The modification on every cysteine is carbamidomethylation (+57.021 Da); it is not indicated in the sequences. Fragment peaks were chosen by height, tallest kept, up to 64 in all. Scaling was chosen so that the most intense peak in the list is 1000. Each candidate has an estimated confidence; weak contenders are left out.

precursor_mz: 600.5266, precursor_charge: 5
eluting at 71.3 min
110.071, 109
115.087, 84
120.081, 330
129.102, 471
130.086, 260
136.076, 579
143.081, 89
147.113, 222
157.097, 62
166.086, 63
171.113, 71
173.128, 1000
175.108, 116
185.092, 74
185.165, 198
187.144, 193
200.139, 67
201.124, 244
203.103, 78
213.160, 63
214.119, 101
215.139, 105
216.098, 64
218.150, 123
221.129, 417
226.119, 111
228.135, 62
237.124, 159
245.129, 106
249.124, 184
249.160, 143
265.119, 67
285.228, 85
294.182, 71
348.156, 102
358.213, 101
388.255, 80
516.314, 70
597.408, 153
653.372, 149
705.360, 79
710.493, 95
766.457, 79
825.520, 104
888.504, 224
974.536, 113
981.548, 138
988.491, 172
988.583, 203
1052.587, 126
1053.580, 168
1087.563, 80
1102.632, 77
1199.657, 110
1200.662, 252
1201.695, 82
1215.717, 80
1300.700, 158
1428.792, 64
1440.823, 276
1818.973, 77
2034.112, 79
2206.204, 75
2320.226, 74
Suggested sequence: SLTTYLNTASKNLYKTFASQLHQAVAK
Confidence: very high
Next best: none found
Modifications: none; Error: +1.4 ppm; Matched intensity: 64%; Backbone bonds with an ion: 16 of 26; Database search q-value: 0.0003; Precursor neutral mass: 2997.597 Da
Fragment annotation:
ion	m/z
imm H	110.071
imm F	120.081
y1-H2O	129.102
y1-NH3	130.086
imm Y	136.076
y1	147.113
int AV	171.113
a2	173.128
int TT-CO	175.108
int TT-H2O	185.092
int LT-CO	187.144
y2-H2O	200.139
b2	201.124
int TT	203.103
int LT	215.139
int NT	216.098
y2	218.150
int TF-CO	221.129
int LN	228.135
int TY-CO	237.124
int TF	249.124
int TY	265.119
y4	388.255
y5	516.314
y6	653.372
y7	766.457
y9	981.548
y10	1052.587
y11	1199.657
y12	1300.700
y13	1428.792
y16	1818.973
y18	2034.112
y20	2206.204
y21	2320.226

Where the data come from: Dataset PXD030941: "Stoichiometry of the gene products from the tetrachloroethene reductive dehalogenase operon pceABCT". Proteolysis was carried out with trypsin. Run on Orbitrap Exploris 480.